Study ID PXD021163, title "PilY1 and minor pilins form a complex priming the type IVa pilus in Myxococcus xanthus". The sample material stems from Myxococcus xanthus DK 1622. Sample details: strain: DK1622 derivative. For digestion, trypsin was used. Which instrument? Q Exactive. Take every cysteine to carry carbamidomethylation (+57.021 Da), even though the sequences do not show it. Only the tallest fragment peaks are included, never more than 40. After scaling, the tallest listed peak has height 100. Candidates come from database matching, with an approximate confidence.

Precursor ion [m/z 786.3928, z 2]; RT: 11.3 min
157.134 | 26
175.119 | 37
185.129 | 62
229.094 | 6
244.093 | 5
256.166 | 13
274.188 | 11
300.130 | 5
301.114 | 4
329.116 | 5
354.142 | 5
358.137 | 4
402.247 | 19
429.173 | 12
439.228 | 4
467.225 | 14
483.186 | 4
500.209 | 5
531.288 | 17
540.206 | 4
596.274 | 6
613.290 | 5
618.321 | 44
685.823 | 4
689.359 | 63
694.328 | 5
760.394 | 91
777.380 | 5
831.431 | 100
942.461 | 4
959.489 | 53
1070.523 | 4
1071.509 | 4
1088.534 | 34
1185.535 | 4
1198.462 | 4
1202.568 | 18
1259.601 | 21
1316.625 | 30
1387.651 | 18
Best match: LAAGGNEQAAASEQVR
Confidence: 99%
Also possible: n/a
Mods: none; Formula: C63H106N22O25; Error: +0.7 ppm; Bonds covered: 14 of 15; Protein: Methyl-accepting chemotaxis protein (MXAN_6962, Q1CWZ6); Position in protein: 14-29; Neutral mass: 1570.771 Da; Stretches of unproven order: L1-A2
Interpreted peaks:
157.134	a2
175.119	y1
185.129	b2
229.094	int(GGN)
244.093	int(NE)
256.166	b3
274.188	y2
300.130	int(AGGN)
301.114	int(GNE)
358.137	int(GGNE)
402.247	y3
429.173	int(GNEQ)
467.225	b6-NH3
531.288	y4
596.274	b7-NH3
613.290	b7
618.321	y5
685.823	y14-NH3^2
689.359	y6
694.328	y14^2
760.394	y7
777.380	prec-H2O^2
831.431	y8
942.461	y9-NH3
959.489	y9
1070.523	y10-H2O
1071.509	y10-NH3
1088.534	y10
1202.568	y11
1259.601	y12
1316.625	y13
1387.651	y14